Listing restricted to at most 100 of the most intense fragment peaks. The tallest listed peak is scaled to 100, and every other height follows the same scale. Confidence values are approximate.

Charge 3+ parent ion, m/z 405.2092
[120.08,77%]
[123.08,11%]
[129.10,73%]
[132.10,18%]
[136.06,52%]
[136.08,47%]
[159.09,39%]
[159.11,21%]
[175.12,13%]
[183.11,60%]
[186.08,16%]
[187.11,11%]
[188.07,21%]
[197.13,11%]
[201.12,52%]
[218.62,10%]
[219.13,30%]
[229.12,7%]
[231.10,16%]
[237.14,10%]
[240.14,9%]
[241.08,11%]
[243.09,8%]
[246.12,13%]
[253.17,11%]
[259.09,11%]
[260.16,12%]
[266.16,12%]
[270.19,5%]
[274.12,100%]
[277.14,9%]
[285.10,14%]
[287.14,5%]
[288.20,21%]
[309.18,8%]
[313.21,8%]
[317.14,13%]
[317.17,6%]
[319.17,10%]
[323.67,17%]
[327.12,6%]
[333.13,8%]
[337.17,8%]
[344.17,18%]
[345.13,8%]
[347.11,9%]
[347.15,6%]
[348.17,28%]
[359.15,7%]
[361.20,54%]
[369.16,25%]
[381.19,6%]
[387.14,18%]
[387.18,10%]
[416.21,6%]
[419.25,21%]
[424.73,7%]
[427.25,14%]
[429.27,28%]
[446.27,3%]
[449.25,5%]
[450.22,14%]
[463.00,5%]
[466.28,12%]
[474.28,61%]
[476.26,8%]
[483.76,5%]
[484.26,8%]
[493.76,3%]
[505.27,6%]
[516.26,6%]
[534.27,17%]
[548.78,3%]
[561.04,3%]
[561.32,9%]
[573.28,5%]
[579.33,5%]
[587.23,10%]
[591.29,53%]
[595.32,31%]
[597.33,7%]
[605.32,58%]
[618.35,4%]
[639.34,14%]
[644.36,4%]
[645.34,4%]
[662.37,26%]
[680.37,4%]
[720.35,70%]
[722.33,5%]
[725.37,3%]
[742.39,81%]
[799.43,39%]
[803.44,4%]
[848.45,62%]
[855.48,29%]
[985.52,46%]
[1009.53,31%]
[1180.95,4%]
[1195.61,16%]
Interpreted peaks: y2 +RW at 361.20 | y3 +I at 474.28 | y4 +M at 605.32 | y5 +D at 720.35 | y6 +K at 848.45 | y6(2+) at 424.73 | b2 +EV at 229.12 | b8 at 1009.53 | b8(2+) at 505.27 | y2-NH3 at 344.17 | y6-NH3(2+) at 416.21 | y8-NH3(2+) at 534.27 | b3-H2O at 348.17 | b4-H2O at 476.26 | b5-H2O at 591.29 | b6-H2O at 722.33 | a2 at 201.12 | int. HKD at 381.19 | int. DMIR at 516.26 | imm(W) at 159.09
Putative IDs:
  EVHKDMIRW (99%)
Modifications: none | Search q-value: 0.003 | Taxon: Homo sapiens

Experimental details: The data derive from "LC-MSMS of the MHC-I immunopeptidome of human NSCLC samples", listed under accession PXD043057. Taxonomy: Homo sapiens. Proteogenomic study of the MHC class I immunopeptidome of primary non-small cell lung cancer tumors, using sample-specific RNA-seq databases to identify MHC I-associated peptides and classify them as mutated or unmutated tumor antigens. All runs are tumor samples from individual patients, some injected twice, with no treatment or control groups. The sample: material: lung tumor tissue; clinical group: non-small cell lung carcinoma; extract: MHC class I immunoprecipitation (W6/32), eluted peptides. The experiment did not involve protease digestion of the sample. The spectra were recorded on orbitrap.